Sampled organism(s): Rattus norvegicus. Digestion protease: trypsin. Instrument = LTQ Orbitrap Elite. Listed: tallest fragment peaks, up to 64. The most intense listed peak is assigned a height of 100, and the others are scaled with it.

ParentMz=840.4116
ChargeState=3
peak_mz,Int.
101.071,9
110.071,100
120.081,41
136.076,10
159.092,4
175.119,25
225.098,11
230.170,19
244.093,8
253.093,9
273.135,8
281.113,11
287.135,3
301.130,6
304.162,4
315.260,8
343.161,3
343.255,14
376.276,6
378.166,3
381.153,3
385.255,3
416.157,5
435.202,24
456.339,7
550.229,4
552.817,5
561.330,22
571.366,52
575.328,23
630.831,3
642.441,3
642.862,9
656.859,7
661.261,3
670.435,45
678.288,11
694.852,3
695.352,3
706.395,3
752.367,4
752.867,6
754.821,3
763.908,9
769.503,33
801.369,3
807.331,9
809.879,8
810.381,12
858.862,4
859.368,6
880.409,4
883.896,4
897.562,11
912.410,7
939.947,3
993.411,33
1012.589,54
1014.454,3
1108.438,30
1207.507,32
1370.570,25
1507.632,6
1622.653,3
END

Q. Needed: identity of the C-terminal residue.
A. It is arginine (R).

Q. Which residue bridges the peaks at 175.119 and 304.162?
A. The spacing comes out at 129.043. That corresponds to glutamate (E), residue mass 129.043.

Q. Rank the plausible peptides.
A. [TMT6plex]-IIDVVQDHYVDWEQDMER
Match probability: 99%

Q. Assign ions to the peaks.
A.
| m/z | ion |
|---|---|
| 101.071 | imm. Q |
| 110.071 | imm. H |
| 136.076 | imm. Y |
| 159.092 | imm. W |
| 175.119 | y1 |
| 225.098 | internal DH-CO |
| 230.170 | intact tag |
| 244.093 | internal QD |
| 253.093 | internal DH |
| 273.135 | internal HY-CO |
| 287.135 | y2-NH3 |
| 301.130 | internal HY |
| 304.162 | y2 |
| 315.260 | a1 |
| 343.161 | internal VQD |
| 343.255 | b1 |
| 378.166 | internal YVD |
| 381.153 | internal QDH |
| 416.157 | internal DHY |
| 435.202 | y3 |
| 456.339 | b2 |
| 550.229 | y4 |
| 571.366 | b3 |
| 575.328 | b8(2+) |
| 642.441 | a4 |
| 656.859 | b9(2+) |
| 661.261 | y5-NH3 |
| 670.435 | b4 |
| 678.288 | y5 |
| 706.395 | b10(2+) |
| 763.908 | b11(2+) |
| 769.503 | b5 |
| 807.331 | y6 |
| 897.562 | b6 |
| 993.411 | y7 |
| 1012.589 | b7 |
| 1108.438 | y8 |
| 1207.507 | y9 |
| 1370.570 | y10 |
| 1507.632 | y11 |
| 1622.653 | y12 |